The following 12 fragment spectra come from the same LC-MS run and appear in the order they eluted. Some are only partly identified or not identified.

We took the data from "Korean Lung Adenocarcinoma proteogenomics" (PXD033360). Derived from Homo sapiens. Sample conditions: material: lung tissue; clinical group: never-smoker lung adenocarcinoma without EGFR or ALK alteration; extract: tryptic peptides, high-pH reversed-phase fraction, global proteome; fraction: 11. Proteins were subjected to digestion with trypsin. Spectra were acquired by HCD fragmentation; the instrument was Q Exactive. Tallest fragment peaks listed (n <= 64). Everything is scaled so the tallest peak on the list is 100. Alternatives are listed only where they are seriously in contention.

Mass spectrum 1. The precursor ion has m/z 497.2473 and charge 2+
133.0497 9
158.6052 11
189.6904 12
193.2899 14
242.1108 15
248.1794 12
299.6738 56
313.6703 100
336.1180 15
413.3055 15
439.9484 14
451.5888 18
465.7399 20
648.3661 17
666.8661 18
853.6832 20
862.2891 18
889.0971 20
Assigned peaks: no assignments
Candidate: unknown

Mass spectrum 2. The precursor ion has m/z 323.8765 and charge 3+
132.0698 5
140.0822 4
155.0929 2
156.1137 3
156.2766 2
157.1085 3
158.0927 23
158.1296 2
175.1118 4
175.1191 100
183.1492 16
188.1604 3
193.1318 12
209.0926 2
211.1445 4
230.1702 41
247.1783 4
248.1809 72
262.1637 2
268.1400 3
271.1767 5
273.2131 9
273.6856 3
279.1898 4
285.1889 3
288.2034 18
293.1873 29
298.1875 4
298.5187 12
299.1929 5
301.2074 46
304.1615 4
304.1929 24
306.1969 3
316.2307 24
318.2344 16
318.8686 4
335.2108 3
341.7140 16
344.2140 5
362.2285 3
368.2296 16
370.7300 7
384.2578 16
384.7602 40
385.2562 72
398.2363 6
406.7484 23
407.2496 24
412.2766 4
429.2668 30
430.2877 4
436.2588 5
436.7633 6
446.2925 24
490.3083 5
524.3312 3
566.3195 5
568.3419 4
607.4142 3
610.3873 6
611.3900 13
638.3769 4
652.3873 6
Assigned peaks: no assignments
Candidate: no reliable match

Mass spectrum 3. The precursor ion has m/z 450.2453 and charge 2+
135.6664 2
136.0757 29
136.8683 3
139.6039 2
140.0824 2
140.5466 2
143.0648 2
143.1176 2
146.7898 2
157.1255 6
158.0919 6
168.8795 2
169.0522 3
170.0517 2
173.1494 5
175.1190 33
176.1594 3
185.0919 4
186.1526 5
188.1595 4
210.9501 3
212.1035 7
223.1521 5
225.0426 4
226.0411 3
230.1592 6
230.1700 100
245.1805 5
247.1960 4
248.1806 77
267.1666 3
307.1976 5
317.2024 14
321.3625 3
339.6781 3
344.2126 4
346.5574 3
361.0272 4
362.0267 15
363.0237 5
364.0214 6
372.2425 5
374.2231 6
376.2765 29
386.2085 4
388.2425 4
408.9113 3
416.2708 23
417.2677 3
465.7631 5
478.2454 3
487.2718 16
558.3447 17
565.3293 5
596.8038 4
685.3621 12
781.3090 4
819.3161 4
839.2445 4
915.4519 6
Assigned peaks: no assignments
Candidate: unknown

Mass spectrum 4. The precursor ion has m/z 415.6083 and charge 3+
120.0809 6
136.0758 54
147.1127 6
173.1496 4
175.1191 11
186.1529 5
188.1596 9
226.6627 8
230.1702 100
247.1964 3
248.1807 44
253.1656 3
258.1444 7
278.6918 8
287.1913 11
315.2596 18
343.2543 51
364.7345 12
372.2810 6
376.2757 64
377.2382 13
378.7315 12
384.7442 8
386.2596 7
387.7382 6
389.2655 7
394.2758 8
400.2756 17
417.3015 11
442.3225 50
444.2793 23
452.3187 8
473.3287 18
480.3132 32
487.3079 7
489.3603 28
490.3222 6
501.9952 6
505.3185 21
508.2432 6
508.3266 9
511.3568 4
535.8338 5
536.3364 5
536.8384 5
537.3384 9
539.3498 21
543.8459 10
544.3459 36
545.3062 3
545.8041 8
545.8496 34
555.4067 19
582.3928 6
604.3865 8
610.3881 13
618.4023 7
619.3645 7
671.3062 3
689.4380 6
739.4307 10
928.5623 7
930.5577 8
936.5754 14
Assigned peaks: 376.2757 is y1, 489.3603 is y2, 618.4023 is y3, 689.4380 is y4, 287.1913 is b1, 400.2756 is b2, 278.6918 is b3^2, 378.7315 is b5^2, 539.3498 is b3-NH3, 610.3881 is b4-NH3, 739.4307 is b5-NH3, 372.2810 is a2, 230.1702 is tag ion
Candidate: (+229.16)-GLRAELK(+229.16), fairly high

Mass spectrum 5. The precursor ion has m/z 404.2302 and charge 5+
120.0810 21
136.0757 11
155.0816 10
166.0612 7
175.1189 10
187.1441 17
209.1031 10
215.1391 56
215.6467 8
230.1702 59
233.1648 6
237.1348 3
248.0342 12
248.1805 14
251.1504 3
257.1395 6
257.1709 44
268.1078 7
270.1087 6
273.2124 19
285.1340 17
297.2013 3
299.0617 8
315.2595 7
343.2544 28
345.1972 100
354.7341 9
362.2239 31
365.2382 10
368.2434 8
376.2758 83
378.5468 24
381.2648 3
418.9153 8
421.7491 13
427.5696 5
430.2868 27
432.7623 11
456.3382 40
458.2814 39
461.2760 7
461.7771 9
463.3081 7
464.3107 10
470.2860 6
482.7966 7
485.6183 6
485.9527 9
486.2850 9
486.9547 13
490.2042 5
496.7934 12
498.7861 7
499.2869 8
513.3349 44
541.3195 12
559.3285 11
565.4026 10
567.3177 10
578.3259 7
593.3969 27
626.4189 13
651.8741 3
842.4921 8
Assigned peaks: no assignments
Candidate: unknown

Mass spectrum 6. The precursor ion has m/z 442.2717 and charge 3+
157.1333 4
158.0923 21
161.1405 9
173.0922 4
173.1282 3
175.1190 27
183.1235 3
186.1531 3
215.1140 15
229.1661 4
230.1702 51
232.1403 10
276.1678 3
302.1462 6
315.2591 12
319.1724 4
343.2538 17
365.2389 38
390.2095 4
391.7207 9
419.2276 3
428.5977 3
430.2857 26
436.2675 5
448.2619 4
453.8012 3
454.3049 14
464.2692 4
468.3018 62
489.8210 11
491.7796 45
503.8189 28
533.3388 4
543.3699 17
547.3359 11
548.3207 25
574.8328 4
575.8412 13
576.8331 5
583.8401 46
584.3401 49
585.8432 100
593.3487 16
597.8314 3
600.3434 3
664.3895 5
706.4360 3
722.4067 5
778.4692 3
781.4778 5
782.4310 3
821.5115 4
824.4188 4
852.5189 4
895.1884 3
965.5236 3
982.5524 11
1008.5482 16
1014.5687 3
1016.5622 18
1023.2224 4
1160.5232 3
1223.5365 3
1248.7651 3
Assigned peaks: 175.1190 is y1, 782.4310 is y6, 391.7207 is y6^2, 448.2619 is y7^2, 982.5524 is y8, 491.7796 is y8^2, 343.2538 is b1, 430.2857 is b2, 543.3699 is b3, 575.8412 is b8^2, 158.0923 is y1-NH3, 965.5236 is y8-NH3, 315.2591 is a1, 436.2675 is prec-H2O^3, 230.1702 is tag ion
Candidate: (+229.16)-ISLHSINRR, low

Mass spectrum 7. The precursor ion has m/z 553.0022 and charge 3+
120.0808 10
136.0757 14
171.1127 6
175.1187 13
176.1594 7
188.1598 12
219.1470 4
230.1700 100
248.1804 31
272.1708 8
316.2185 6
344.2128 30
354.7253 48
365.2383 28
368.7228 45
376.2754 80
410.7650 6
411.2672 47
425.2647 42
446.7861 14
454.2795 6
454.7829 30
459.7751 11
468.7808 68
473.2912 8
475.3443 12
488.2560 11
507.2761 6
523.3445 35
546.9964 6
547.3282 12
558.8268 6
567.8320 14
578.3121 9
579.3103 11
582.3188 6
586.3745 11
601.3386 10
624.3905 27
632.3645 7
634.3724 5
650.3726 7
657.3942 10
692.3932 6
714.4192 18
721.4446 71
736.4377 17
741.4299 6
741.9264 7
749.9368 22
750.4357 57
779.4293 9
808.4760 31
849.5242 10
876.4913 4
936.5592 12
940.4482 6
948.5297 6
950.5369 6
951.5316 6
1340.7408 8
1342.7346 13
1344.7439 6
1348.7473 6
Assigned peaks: no assignments
Candidate: no reliable match

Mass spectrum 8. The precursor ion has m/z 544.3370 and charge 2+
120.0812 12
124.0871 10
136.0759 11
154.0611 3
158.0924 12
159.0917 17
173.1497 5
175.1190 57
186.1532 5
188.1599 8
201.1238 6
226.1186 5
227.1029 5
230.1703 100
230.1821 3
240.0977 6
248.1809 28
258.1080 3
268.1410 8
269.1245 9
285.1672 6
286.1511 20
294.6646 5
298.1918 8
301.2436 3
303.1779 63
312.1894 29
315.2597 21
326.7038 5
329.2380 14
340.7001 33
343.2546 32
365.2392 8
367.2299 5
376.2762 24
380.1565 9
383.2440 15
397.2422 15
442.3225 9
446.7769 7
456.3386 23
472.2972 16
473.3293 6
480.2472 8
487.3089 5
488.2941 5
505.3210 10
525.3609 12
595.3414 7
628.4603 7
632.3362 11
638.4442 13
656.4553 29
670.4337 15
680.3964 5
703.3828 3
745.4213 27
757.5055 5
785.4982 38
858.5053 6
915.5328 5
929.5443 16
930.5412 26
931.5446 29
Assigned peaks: 175.1190 is y1, 303.1779 is y2, 632.3362 is y5, 745.4213 is y6, 343.2546 is b1, 456.3386 is b2, 656.4553 is b4, 785.4982 is b5, 158.0924 is y1-NH3, 285.1672 is y2-H2O, 286.1511 is y2-NH3, 525.3609 is b3-H2O, 638.4442 is b4-H2O, 315.2597 is a1, 628.4603 is a4, 757.5055 is a5, 230.1703 is tag ion
Candidate: (+229.16)-ILSLEQR, low

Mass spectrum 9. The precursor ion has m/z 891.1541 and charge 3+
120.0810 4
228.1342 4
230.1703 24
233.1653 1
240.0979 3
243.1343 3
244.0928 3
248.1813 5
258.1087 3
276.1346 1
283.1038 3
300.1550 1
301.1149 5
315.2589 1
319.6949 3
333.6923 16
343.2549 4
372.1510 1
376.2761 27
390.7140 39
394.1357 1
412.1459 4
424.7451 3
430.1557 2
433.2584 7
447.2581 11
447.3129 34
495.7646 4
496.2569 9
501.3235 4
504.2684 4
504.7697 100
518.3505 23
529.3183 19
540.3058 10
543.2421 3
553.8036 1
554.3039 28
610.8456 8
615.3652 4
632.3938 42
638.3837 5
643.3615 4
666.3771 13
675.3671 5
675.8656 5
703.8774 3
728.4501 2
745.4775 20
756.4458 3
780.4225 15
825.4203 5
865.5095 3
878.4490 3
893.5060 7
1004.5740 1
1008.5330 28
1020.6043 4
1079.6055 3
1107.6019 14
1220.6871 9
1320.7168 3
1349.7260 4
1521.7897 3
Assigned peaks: no assignments
Candidate: no reliable match

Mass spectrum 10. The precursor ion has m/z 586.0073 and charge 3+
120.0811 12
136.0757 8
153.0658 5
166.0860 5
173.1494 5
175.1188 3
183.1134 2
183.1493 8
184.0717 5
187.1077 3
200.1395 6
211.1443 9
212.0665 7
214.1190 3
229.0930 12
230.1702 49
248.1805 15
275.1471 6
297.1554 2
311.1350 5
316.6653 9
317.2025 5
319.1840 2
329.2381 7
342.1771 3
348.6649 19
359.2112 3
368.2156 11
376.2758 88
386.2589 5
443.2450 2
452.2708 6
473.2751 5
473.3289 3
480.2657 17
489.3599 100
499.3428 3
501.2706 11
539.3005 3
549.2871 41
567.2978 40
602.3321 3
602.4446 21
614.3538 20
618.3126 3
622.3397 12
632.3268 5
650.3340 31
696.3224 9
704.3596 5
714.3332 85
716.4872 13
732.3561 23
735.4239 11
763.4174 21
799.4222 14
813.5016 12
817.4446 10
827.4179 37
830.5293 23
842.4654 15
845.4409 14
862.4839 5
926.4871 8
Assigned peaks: no assignments
Candidate: unknown

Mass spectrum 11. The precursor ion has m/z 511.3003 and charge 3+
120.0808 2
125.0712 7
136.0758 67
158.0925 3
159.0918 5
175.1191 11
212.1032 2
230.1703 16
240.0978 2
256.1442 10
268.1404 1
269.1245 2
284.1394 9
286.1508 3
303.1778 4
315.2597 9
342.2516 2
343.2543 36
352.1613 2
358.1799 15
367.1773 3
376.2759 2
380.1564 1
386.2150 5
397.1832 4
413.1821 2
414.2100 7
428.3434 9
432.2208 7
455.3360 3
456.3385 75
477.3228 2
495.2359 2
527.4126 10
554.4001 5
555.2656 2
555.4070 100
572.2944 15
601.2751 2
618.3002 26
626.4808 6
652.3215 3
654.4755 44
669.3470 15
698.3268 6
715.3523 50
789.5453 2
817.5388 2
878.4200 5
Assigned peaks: no assignments
Candidate: unassigned

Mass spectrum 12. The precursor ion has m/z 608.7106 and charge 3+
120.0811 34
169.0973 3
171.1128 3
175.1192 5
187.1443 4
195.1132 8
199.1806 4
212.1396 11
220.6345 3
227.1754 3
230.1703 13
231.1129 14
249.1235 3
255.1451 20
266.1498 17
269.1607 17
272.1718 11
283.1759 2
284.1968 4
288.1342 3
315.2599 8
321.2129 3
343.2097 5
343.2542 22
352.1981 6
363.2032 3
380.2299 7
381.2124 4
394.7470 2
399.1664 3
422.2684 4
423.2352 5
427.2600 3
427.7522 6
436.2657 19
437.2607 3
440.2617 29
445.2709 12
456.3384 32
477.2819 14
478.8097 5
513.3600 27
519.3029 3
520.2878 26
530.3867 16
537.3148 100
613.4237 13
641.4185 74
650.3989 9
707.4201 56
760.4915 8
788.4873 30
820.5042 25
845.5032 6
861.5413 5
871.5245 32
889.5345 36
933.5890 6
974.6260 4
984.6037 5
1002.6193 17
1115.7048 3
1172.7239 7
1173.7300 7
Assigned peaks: no assignments
Candidate: none found